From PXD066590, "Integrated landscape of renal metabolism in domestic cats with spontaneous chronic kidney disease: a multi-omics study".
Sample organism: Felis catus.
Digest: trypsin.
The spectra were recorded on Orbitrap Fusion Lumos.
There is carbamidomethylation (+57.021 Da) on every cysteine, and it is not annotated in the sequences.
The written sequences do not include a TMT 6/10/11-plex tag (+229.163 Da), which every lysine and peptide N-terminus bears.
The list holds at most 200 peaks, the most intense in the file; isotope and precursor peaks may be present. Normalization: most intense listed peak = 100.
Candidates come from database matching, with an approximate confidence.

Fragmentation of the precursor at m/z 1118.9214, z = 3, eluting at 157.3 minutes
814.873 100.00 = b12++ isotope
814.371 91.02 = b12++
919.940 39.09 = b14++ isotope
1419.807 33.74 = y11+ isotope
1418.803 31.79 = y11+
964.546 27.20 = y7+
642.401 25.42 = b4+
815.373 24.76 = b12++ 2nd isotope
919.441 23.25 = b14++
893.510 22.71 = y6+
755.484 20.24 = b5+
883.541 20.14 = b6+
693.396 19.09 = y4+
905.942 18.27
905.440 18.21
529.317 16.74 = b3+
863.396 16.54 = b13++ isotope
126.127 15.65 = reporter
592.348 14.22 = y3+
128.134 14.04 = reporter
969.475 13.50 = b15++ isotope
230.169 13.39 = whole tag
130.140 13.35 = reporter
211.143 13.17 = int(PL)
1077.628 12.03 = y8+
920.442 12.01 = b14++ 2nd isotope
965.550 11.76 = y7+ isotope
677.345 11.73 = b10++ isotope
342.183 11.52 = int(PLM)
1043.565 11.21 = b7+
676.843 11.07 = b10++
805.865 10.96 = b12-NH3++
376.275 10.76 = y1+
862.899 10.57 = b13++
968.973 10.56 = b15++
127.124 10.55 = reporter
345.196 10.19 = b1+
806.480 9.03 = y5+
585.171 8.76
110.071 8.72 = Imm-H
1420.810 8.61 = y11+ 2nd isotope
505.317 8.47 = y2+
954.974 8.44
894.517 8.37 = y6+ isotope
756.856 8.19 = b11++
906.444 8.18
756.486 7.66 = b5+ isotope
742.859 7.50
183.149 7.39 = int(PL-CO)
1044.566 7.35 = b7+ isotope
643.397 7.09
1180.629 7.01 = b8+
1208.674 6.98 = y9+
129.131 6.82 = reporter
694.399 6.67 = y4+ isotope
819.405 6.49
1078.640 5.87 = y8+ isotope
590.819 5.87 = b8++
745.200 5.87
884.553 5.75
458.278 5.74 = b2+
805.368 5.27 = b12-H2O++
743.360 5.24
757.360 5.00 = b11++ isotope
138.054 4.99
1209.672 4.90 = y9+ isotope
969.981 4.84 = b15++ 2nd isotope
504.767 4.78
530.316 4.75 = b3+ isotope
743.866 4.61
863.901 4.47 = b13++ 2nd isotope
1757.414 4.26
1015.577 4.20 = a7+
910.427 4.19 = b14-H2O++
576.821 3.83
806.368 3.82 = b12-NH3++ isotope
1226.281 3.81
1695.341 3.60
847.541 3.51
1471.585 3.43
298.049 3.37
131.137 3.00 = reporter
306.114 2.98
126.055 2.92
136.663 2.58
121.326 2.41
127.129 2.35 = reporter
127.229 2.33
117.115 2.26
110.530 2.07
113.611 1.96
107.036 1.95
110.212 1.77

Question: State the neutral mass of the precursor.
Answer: 3353.742 Da, obtained as 3 × (m/z − 1.00728).

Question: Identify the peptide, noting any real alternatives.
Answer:
#1 DIAILQCHGDCDPLVPLMIASLTSEK 99%